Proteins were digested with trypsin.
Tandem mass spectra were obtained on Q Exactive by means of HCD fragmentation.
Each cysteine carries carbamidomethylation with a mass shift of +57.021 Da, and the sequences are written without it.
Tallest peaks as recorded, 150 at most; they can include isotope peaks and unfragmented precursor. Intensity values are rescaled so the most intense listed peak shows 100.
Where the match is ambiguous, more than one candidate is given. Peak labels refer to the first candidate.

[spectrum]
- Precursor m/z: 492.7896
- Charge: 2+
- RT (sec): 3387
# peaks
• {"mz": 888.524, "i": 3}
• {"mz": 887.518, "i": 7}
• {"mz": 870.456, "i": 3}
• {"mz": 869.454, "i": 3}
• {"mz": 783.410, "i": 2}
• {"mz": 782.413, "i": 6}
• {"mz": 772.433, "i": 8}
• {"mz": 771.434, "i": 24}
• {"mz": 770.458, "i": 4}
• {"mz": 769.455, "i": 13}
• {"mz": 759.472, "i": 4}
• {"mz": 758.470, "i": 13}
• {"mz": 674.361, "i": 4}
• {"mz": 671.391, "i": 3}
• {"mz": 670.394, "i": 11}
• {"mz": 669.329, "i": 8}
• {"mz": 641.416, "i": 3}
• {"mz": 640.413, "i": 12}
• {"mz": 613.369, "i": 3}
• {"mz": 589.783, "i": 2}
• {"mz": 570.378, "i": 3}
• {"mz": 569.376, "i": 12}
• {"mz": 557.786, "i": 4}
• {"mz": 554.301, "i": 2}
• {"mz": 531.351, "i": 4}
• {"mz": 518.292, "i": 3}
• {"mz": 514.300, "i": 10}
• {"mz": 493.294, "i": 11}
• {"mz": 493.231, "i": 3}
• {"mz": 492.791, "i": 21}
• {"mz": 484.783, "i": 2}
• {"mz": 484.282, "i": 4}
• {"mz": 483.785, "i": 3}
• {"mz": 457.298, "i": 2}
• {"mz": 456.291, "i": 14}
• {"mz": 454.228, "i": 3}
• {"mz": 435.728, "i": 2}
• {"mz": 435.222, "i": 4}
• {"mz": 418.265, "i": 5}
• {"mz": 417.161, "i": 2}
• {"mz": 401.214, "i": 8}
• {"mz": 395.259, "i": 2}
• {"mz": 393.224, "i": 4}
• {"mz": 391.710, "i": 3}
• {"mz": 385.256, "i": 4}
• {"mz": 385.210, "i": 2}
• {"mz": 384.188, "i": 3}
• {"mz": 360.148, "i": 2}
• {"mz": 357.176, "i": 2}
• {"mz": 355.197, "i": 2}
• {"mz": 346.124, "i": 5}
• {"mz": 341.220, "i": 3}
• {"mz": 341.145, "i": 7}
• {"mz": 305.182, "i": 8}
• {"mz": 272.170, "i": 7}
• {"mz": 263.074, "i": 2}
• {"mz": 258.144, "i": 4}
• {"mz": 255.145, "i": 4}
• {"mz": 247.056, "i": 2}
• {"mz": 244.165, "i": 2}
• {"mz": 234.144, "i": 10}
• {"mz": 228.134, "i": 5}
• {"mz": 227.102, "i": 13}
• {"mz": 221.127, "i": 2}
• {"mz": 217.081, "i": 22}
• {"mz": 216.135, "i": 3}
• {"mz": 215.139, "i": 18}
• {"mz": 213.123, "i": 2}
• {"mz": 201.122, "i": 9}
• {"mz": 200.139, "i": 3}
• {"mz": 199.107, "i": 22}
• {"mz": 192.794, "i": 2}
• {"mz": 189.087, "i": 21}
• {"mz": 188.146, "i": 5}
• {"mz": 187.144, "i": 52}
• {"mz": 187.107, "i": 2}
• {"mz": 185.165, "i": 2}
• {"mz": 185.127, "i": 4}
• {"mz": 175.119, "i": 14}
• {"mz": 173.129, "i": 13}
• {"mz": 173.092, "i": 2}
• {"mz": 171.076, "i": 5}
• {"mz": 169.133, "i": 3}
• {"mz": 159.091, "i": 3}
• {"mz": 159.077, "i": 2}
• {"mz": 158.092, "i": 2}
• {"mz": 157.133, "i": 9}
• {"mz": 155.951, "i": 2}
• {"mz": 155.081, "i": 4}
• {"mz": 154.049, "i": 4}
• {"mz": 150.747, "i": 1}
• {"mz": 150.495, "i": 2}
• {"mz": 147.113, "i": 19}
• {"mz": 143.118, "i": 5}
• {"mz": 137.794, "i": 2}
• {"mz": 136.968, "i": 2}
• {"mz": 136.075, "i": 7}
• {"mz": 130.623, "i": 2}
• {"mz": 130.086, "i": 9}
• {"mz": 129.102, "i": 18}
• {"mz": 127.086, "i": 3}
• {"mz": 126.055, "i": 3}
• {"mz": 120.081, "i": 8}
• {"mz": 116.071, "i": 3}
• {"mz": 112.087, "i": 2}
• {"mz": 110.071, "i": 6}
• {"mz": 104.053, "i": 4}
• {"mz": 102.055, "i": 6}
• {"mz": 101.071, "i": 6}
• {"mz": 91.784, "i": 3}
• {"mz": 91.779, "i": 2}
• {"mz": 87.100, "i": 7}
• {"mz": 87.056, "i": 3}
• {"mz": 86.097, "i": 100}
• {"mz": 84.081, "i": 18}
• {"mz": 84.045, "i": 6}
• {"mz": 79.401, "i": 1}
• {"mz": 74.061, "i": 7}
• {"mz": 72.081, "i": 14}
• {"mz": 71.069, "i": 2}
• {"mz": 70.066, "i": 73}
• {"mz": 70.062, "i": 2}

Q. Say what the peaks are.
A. 147.113 y1, 234.144 y2, 305.182 y3, 418.265 y4, 531.351 y5, 758.470 y7, 887.518 y8, 227.102 b2, 341.145 b3, 454.228 b4, 129.102 y1-H2O, 130.086 y1-NH3, 216.135 y2-H2O, 201.122 y4-NH3^2+, 199.107 a2, 483.785 p-H2O^2+, 492.791 p^2+, 341.220 NLL internal, 357.176 ENL internal, 70.066 imm(P), 84.045 imm(E-H2O), 84.081 imm(K-NH3), 86.097 imm(L/I), 87.056 imm(N), 102.055 imm(E), 71.069 imm(P) isotope, 87.100 imm(L/I) isotope, 493.294 p^2+ isotope, 759.472 y7 isotope, 888.524 y8 isotope

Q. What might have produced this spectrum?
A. PENLLLASK (high, 99%)